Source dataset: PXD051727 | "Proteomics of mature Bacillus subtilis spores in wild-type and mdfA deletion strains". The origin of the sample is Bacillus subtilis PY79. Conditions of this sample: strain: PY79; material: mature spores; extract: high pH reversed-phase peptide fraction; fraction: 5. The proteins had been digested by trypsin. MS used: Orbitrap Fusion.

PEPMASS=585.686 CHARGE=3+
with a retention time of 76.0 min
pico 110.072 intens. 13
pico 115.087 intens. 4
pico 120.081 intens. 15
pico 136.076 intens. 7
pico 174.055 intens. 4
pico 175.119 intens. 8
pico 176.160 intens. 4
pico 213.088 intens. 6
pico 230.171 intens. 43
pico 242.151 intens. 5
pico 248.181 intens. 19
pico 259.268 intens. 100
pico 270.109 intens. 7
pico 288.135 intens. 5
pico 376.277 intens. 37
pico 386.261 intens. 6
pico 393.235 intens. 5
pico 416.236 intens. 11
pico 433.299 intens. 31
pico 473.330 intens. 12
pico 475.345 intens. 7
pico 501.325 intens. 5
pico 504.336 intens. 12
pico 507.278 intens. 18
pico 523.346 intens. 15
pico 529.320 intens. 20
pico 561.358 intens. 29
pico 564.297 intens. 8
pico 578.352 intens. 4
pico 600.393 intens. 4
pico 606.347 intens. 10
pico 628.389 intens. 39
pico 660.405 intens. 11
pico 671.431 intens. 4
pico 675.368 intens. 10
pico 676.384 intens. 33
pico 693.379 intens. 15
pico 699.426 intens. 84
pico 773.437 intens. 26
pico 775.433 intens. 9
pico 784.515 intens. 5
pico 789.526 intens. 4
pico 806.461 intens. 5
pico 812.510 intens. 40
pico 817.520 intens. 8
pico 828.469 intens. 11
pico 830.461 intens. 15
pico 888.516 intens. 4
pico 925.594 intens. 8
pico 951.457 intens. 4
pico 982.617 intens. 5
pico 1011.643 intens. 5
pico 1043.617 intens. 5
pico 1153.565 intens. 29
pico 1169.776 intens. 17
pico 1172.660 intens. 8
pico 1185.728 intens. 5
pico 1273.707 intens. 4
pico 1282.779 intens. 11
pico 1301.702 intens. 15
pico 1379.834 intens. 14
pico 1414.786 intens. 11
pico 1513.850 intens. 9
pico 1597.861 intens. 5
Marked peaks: 213.088 is internal PN[+0.9840], 230.171 is tag ion, 270.109 is internal GPN[+0.9840], 376.277 is y1, 416.236 is b2, 433.299 is y2, 501.325 is a3, 504.336 is y3, 529.320 is b3, 561.358 is y4, 600.393 is a4, 628.389 is b4, 671.431 is a5, 676.384 is y5, 699.426 is b5, 773.437 is y6, 784.515 is a6, 812.510 is b6, 830.461 is y7, 925.594 is b7, 982.617 is b8
Peptide candidates: {"[+229.1629]-GEIVALLGPN[+0.9840]GAGK[+229.1629]": 0.99}
Matched intensity: 49% | Backbone bonds with an ion: 12 of 13 | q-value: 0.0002 | Source protein: SkfA peptide export ATP-binding protein SkfE (skfE, O31427) | Protein's organism: Bacillus subtilis | Order taken from the database: G1-E2